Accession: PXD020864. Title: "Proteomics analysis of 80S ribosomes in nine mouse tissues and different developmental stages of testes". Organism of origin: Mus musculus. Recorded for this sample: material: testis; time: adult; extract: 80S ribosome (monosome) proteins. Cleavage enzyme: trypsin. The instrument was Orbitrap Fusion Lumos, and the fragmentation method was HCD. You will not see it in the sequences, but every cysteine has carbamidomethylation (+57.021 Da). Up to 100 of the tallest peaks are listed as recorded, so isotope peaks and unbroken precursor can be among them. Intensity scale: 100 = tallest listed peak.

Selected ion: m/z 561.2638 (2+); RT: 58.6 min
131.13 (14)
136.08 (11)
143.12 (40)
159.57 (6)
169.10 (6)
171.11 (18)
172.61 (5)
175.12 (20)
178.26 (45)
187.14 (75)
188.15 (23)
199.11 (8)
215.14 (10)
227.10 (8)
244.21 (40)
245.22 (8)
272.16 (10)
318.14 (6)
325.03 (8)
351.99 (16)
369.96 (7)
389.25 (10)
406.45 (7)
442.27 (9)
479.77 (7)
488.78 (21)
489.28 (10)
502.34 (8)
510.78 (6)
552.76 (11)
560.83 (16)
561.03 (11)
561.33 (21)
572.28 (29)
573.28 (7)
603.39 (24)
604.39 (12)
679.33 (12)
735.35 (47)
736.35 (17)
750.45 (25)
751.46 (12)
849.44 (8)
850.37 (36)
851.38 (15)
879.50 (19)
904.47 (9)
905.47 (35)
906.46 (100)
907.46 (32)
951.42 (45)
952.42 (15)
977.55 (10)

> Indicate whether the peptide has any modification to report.
No modifications to list.

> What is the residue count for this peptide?
Residue count: 9.

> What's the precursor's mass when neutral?
Subtract 1.00728 from the m/z and multiply the result by 2: 1120.513 Da.

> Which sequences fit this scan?
GLTDYSFYR (99%)

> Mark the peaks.
136.08 Imm-Y; 143.12 a2; 171.11 b2; 175.12 y1; 272.16 b3; 552.76 prec-NH3²⁺; 572.28 y4; 573.28 y4 M+1; 735.35 y5; 736.35 y5 M+1; 850.37 y6; 951.42 y7; 952.42 y7 M+1

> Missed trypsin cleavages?
It has none.

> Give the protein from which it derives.
Izumo sperm-egg fusion protein 1 (Izumo1, Q9D9J7), residues 192 to 200.

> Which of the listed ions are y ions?
y1, y4, y5, y6 and y7.